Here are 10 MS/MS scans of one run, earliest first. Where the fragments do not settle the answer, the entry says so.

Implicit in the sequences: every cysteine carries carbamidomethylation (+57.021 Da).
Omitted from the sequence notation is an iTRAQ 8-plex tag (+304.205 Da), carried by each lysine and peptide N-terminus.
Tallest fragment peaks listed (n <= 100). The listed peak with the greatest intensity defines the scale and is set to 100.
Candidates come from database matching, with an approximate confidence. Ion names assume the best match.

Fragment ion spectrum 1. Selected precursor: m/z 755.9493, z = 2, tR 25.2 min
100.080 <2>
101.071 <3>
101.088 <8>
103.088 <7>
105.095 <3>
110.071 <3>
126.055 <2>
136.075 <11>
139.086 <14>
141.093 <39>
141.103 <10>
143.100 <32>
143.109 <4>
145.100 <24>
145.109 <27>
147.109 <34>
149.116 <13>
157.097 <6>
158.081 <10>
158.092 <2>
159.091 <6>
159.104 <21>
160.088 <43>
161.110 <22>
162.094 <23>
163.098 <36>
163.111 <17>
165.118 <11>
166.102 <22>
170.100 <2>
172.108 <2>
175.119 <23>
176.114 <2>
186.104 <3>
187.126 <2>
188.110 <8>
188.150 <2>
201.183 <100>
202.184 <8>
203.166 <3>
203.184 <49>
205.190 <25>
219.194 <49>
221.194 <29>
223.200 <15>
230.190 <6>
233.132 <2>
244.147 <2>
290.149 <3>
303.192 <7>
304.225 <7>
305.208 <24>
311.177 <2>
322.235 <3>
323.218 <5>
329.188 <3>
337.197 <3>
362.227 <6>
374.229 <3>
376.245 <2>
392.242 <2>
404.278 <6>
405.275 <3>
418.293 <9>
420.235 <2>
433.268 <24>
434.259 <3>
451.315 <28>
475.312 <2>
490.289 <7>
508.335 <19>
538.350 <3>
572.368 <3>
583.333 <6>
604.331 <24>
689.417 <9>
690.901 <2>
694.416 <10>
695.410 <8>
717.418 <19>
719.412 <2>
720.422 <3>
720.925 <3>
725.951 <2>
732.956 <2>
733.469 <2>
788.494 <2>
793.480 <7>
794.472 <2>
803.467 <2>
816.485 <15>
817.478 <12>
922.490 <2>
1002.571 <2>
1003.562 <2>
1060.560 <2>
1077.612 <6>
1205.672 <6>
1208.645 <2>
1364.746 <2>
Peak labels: y1 (451.315); y2 (508.335); y3 (694.416); y4 (793.480); b1 (433.268); b2 (490.289); b3 (604.331); b4 (717.418); b5 (816.485); a1 (405.275); a4 (689.417); Imm-Q (101.071); Imm-W (159.091); cleaved tag (305.208)
Top candidate: QGNIVWGK picked at isotope +1 (fairly high, 90%)
Source protein: Asparaginase (MAE_16860, B0JVH4) | Location: 272-279

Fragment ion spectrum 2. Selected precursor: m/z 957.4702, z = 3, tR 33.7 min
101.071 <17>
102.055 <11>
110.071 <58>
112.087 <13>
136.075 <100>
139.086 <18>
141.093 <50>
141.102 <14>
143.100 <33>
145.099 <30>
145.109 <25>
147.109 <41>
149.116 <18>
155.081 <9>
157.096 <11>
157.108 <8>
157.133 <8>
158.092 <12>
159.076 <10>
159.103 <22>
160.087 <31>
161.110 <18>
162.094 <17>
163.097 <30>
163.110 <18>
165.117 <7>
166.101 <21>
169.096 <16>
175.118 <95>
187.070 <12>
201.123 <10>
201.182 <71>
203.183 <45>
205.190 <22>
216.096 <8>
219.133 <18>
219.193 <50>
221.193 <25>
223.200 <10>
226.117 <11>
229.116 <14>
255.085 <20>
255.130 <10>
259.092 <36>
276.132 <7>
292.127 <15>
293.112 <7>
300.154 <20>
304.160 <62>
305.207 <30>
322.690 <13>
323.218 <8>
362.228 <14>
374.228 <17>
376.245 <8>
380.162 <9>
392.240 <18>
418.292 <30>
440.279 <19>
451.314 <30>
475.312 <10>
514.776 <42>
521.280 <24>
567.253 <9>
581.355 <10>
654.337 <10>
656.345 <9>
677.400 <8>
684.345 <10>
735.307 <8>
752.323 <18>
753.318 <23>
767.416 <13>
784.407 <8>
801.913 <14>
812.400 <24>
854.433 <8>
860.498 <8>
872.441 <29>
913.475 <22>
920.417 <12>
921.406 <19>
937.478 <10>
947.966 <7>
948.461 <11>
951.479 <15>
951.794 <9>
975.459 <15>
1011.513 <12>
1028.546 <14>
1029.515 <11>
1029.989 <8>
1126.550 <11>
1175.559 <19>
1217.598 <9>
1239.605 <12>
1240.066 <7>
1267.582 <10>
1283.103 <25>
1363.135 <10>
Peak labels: y1 (175.118); y2 (304.160); y7 (872.441); y8 (1028.546); y8++ (514.776); y13++ (801.913); y15++ (947.966); y16++ (1029.515); y19++ (1239.605); b1 (392.240); b2 (521.280); b3 (684.345); b4 (812.400); b5 (975.459); b7 (1267.582); y1-H2O (157.108); y1-NH3 (158.092); y7-H2O (854.433); y8-NH3 (1011.513); y9-NH3 (1126.550); a3 (656.345); a4 (784.407); prec-NH3+++ (951.479); int. AID (300.154); Imm-Q (101.071); Imm-E (102.055); Imm-R-NH3 (112.087); Imm-Y (136.075); y15++ M+1 (948.461)
Top candidate: SEYQYYEFQAIDRPLTQEER picked at isotope +1 (high, 98%)
Source protein: Uncharacterized protein (MAE_54140, B0JGH0) | Location: 2-21

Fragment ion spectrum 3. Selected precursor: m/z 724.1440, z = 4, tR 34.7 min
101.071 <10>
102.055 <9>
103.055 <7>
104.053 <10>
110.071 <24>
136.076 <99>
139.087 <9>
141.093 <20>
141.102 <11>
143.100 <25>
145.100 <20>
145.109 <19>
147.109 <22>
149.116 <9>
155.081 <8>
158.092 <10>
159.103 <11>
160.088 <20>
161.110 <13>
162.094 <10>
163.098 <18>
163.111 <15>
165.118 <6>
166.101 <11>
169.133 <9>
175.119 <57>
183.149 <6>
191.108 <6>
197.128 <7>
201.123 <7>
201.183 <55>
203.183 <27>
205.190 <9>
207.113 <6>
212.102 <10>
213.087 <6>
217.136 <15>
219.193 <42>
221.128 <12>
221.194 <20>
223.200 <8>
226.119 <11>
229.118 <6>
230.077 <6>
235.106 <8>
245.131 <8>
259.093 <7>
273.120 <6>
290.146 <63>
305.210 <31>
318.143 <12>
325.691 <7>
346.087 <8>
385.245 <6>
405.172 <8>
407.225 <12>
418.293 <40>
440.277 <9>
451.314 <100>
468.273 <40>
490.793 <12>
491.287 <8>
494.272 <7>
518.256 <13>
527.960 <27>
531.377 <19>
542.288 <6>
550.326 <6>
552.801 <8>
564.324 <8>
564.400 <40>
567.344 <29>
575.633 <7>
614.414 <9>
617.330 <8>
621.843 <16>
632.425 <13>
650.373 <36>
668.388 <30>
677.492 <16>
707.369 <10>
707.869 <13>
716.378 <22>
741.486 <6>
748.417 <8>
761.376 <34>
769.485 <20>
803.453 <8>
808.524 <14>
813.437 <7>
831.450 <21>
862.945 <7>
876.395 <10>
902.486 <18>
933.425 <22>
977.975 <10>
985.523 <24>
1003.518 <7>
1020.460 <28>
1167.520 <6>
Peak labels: y1 (451.314); y2 (564.400); y3 (677.492); y4 (808.524); b1 (418.293); b2 (531.377); b3 (632.425); b4 (769.485); b4++ (385.245); b6++ (490.793); b7++ (564.324); b8++ (621.843); b10++ (707.869); b3-H2O (614.414); b15-H2O++ (977.975); a4 (741.486); Imm-M (104.053); Imm-H (110.071); cleaved tag (305.210)
Top candidate: IITHPNFN(deam)GN(deam)TLDNDIMLIK (low, 40%); or IITHPNFN(deam)GNTLDN(deam)DIMLIK (very low, 35%); or IITHPNFN(deam)GNTLDNDIMLIK picked at isotope +1 (very low, 20%)
Source protein: Trypsin (P00761) | Location: 78-97

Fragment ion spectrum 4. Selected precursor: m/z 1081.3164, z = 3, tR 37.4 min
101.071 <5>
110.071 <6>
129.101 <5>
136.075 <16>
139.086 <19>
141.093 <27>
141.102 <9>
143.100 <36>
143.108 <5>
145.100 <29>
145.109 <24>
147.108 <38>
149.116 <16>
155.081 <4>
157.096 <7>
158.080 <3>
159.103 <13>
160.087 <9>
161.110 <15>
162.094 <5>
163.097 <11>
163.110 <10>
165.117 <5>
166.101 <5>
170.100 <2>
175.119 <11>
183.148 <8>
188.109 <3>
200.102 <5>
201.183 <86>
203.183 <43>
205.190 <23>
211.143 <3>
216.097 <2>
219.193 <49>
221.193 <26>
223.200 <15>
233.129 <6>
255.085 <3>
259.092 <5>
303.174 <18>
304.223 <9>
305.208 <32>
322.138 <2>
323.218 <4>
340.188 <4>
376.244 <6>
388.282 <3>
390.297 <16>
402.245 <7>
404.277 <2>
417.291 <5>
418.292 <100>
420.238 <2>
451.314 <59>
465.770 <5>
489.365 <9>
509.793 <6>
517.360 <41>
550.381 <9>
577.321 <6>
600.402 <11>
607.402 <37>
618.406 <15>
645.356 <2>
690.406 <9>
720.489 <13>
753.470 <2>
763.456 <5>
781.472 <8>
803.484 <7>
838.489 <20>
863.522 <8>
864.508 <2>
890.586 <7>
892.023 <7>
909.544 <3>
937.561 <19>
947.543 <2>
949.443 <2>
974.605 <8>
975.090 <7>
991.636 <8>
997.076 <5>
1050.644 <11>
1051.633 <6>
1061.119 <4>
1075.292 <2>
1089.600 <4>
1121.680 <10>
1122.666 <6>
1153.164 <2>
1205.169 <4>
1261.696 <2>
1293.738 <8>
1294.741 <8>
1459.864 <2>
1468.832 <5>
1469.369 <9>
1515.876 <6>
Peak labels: y1 (451.314); y2 (550.381); y3 (607.402); y4 (720.489); y5++ (417.291); y6 (890.586); y7 (991.636); y11 (1459.864); y13++ (975.090); y15++ (1061.119); y17++ (1153.164); b1 (418.292); b2 (517.360); b3 (618.406); b4 (781.472); b5 (838.489); b6 (937.561); b7 (1050.644); b8 (1121.680); b10 (1293.738); b11++ (863.522); b12++ (892.023); b14++ (997.076); b18++ (1205.169); b19++ (1261.696); y7-NH3 (974.605); b3-H2O (600.402); b4-H2O (763.456); a1 (390.297); a2 (489.365); a4 (753.470); prec-H2O+++ (1075.292); int. TYG (322.138); Imm-Y (136.075); cleaved tag (305.208); b10 M+1 (1294.741)
Top candidate: LVTYGVLAGDKGPIEQ(deam)TGLIGVK (medium, 65%); or LVTYGVLAGDKGPIEQTGLIGVK picked at isotope +1 (very low, 25%)
Source protein: Allophycocyanin-B (apcD, B0JUJ7) | Location: 91-113

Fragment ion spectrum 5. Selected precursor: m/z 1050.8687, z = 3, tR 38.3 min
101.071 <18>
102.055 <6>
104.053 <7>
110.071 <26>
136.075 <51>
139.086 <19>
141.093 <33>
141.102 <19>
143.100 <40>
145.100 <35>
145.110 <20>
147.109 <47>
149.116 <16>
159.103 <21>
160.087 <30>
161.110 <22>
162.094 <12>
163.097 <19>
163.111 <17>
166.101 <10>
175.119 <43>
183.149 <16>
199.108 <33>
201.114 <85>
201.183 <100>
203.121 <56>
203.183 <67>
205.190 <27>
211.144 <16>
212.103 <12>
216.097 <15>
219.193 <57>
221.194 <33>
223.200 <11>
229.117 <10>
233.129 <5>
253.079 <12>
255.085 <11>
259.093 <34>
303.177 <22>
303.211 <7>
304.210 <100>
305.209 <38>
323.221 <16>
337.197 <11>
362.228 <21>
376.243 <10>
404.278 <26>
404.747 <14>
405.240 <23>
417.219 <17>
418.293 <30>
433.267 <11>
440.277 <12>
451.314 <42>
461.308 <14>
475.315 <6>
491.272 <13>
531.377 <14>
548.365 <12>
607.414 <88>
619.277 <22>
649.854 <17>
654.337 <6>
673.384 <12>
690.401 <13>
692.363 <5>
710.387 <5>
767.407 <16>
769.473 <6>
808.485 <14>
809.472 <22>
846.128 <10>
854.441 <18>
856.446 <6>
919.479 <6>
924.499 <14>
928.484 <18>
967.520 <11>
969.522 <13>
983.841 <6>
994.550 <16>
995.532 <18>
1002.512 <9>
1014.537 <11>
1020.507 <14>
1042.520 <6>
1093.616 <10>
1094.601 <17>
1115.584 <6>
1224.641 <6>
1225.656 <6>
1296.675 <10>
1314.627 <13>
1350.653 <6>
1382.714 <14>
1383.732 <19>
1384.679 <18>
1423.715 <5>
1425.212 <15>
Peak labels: y1 (175.119); y2 (303.177); y3 (417.219); y5 (619.277); y8 (928.484); y9 (1042.520); y12 (1314.627); b1 (404.278); b6 (919.479); b7 (1020.507); b7-H2O (1002.512); b8-H2O (1115.584); Imm-Q (101.071); Imm-E (102.055); Imm-Y (136.075); cleaved tag (305.209)
Top candidate: VVEDDGTISEYPLLGSQNPLVSDNQR picked at isotope +1 (fairly high, 90%)
Source protein: DNA-directed RNA polymerase subunit beta' (rpoC2, B0JGK8) | Location: 1021-1046

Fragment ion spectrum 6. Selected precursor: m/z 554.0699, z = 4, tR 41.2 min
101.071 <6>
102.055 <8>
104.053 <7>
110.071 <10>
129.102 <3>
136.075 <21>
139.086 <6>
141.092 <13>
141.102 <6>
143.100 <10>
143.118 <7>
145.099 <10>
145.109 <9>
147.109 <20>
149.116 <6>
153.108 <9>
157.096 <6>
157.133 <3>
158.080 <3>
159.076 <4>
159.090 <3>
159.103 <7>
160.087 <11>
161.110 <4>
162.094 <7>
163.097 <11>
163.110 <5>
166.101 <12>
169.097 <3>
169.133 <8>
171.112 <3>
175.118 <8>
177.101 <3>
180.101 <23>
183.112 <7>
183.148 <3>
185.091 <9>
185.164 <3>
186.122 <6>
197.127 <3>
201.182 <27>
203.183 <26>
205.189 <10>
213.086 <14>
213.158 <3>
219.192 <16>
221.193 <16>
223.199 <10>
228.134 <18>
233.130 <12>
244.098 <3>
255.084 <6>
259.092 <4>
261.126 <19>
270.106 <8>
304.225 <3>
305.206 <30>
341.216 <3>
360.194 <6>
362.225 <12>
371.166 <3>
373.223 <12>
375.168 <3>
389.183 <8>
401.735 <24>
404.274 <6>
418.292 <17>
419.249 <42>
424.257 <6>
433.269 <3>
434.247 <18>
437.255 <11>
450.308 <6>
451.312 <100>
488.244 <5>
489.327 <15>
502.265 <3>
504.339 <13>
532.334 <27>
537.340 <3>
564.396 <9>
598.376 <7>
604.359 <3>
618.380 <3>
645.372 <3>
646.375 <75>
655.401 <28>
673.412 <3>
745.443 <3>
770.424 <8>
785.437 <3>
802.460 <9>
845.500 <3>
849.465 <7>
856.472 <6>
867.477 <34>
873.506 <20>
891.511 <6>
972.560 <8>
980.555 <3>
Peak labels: y1 (451.312); y2 (598.376); y3 (655.401); y4 (770.424); y5 (867.477); y5++ (434.247); y6 (980.555); b1 (362.225); b2 (419.249); b3 (532.334); b4 (646.375); b5 (745.443); b6 (802.460); b7 (873.506); b8 (972.560); y5-H2O (849.465); b6-NH3 (785.437); b7-NH3 (856.472); a3 (504.339); a4 (618.380); a7 (845.500); int. VGA (228.134); int. PDG (270.106); int. GAVL (341.216); int. VLM(ox) (360.194); Imm-M (104.053); cleaved tag (305.206)
Top candidate: GGLNVGAVLM(ox)LPDGFK picked at isotope +1 (high, 99%)
Source protein: Cytochrome f (petA, B0JXB8) | Location: 112-127

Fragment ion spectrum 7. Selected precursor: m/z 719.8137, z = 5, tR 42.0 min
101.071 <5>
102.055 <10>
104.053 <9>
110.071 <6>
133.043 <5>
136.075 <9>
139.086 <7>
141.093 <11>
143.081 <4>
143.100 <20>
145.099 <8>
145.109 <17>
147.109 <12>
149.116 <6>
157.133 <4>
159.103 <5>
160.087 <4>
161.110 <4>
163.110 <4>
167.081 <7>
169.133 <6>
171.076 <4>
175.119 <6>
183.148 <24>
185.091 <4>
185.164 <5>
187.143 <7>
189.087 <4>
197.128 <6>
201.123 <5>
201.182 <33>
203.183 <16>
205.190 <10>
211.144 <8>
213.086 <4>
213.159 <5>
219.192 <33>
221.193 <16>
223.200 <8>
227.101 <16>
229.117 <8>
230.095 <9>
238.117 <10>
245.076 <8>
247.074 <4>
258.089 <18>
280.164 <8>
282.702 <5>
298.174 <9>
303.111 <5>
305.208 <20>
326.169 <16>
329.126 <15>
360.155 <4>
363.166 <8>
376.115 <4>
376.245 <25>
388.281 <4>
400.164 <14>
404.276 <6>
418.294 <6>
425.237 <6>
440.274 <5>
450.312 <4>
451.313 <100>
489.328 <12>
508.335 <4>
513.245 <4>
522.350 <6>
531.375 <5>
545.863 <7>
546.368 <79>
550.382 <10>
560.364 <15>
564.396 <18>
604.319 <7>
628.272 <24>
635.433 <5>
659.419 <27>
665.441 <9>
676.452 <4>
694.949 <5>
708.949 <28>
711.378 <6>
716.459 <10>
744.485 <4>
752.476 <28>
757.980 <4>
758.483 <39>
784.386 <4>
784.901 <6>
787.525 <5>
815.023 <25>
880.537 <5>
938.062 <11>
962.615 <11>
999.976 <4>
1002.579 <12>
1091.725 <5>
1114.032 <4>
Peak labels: y1 (451.313); y2 (564.396); y2++ (282.702); y3 (665.441); y4 (752.476); y6 (962.615); b1 (376.245); b2 (489.328); b3 (560.364); b5 (1091.725); b5++ (546.368); b7++ (659.419); b8++ (708.949); b9++ (758.483); b10++ (815.023); b11++ (880.537); b12++ (938.062); b13++ (1002.579); int. AA (143.081); int. ST-H2O (171.076); int. PI-CO (183.148); int. DP-CO (185.091); int. VL-CO (185.164); int. ST (189.087); int. IS (201.123); int. PI (211.144); int. DP (213.086); int. VL (213.159); int. PE (227.101); int. EV (229.117); int. PC-CO (230.095); int. DE (245.076); int. MD (247.074); int. PC (258.089); int. PIS-H2O (280.164); int. PIS (298.174); int. CAA (303.111); int. PEV (326.169); int. PCA (329.126); int. LMD (360.155); int. MDE (376.115); int. PCAA (400.164); int. PEVV (425.237); int. PCAAL (513.245); int. PCAALD (628.272); Imm-E (102.055); Imm-M (104.053); Imm-C(cam) (133.043); cleaved tag (305.208)
Top candidate: AIAVKPEVVLMDEPCAALDPISTLK picked at isotope +2 (high, 99%)
Source protein: Phosphate transport ATP-binding protein (pstB2, B0JWH6) | Location: 166-190

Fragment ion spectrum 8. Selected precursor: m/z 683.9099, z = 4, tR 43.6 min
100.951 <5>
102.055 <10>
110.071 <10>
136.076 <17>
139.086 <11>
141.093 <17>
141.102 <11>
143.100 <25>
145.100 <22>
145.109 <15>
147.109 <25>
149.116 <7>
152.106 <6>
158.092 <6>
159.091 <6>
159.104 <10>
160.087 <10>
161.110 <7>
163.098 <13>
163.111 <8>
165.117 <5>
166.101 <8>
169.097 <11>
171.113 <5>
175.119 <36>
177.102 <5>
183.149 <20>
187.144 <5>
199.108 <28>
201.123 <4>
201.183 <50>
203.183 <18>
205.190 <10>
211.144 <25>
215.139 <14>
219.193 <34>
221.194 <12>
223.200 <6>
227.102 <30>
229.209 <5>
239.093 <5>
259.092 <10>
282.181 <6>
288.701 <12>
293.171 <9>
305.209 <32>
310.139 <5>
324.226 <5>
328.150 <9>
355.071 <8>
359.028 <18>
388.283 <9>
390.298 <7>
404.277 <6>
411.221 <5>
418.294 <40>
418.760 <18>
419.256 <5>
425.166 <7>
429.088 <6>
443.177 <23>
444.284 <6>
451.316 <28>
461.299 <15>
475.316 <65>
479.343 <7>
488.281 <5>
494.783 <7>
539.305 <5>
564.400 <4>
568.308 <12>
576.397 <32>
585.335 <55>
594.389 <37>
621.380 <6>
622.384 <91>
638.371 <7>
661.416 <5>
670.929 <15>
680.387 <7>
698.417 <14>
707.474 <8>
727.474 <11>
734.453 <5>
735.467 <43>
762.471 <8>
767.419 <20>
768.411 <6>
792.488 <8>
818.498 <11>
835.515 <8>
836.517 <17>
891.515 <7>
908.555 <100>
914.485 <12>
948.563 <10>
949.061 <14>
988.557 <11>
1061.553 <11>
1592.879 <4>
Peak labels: y1 (175.119); y4 (488.281); y5 (585.335); y5++ (293.171); y6 (698.417); y8 (908.555); y9++ (670.929); y10++ (727.474); y12++ (835.515); y14++ (948.563); b1 (418.294); b2 (475.316); b3 (622.384); b4 (735.467); b5 (836.517); y1-NH3 (158.092); y5-NH3 (568.308); b5-H2O (818.498); a1 (390.298); a3 (594.389); a4 (707.474); int. IPA (282.181); int. TPE-H2O (310.139); int. PII (324.226); int. TPE (328.150); int. PALE (411.221); int. PETD (443.177); int. DIK (661.416); int. PETDIK (988.557); Imm-E (102.055); cleaved tag (305.209); y14++ M+1 (949.061)
Top candidate: LGFLTPETDIKPIIPALER picked at isotope +1 (high, 99%)
Source protein: Protein kinase domain-containing protein (MAE_18770, B0JWL9) | Location: 359-377

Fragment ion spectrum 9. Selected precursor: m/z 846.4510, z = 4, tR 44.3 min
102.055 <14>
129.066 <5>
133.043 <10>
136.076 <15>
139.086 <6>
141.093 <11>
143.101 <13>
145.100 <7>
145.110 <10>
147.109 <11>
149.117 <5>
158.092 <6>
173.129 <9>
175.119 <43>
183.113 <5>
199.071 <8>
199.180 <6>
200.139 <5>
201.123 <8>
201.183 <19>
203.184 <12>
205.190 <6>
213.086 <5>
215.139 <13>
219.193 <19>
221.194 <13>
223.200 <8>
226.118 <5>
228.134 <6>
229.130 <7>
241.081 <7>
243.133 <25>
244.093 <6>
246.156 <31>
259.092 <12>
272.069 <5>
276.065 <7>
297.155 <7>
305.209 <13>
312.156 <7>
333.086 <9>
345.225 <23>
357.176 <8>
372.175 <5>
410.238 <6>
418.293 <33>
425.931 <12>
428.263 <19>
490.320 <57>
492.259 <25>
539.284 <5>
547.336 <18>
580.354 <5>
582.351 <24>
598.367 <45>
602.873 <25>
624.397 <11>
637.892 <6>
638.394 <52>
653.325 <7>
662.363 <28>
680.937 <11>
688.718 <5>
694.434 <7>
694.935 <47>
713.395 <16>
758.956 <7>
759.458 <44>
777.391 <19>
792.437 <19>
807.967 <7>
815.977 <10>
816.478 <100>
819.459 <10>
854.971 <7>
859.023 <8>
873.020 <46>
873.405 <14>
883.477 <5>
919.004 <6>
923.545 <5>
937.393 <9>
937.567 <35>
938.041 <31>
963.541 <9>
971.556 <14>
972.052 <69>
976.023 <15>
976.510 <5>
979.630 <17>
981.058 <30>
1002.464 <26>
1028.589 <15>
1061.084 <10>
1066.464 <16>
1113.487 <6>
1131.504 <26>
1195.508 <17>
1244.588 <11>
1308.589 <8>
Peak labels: y1 (175.119); y2 (246.156); y3 (345.225); y4 (492.259); y6 (662.363); y7 (777.391); y9 (1066.464); y10 (1195.508); y11 (1308.589); b1 (418.293); b2 (547.336); b3 (979.630); b3++ (490.320); b5++ (602.873); b6++ (638.394); b7++ (694.935); b8++ (759.458); b9++ (816.478); b10++ (873.020); b12++ (981.058); y1-NH3 (158.092); y2-NH3 (229.130); y4-CH4SO (428.263); y6-CH4SO (598.367); y7-CH4SO (713.395); y9-CH4SO (1002.464); y10-CH4SO (1131.504); y11-CH4SO (1244.588); b9-NH3++ (807.967); b12-H2O++ (972.052); b13-H2O++ (1028.589); int. SI-CO (173.129); int. SI-H2O (183.113); int. NL-CO (200.139); int. SI (201.123); int. IE-CO (215.139); int. PQ (226.118); int. NL (228.134); int. EE-H2O (241.081); int. IE (243.133); int. EN (244.093); int. EE (259.092); int. CD (276.065); int. PQA (297.155); int. CDG (333.086); int. IEN (357.176); int. IEE (372.175); int. PQAI (410.238); int. PQAIE (539.284); int. PQAIEN (653.325); Imm-E (102.055); Imm-C(cam) (133.043); cleaved tag (305.209)
Top candidate: IEKPQAIENLESIIEECDGIM(ox)VAR picked at isotope +1 (high, 99%)
Source protein: Pyruvate kinase (MAE_55440, B0JGV0) | Location: 224-247

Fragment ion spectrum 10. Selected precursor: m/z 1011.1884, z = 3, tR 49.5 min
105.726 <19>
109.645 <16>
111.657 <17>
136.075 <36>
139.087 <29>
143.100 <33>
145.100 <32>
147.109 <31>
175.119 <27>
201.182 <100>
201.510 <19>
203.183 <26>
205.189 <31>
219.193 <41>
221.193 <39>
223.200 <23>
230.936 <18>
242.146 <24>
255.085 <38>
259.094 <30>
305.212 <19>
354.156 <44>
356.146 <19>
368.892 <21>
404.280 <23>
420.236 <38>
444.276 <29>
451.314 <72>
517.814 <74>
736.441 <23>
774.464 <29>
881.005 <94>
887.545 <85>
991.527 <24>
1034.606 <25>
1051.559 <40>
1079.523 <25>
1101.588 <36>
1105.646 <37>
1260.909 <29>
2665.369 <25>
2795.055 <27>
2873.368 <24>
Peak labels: y1 (175.119); b5 (774.464); b6 (887.545); b7 (1034.606); b8 (1105.646); Imm-Y (136.075); cleaved tag (305.212)
Top candidate: LAGEVIFAVTDTVGAGSPASQAAM(ox)QYR picked at isotope +1 (low, 55%); or something unlisted (low, 45%)

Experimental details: The sample analysed here came from Microcystis aeruginosa. Sample conditions: strain: FACHB-905; material: cells; medium: BG-11 with varied phosphorus; time: 7 days; mixed conditions: phosphorus 5.4 mg/L (2 replicates), 0.054 mg/L (3 replicates), 0 mg/L (3 replicates); fraction: SCX fraction 9. The protease used was trypsin. Mass spectrometer Q Exactive HF, fragmentation HCD.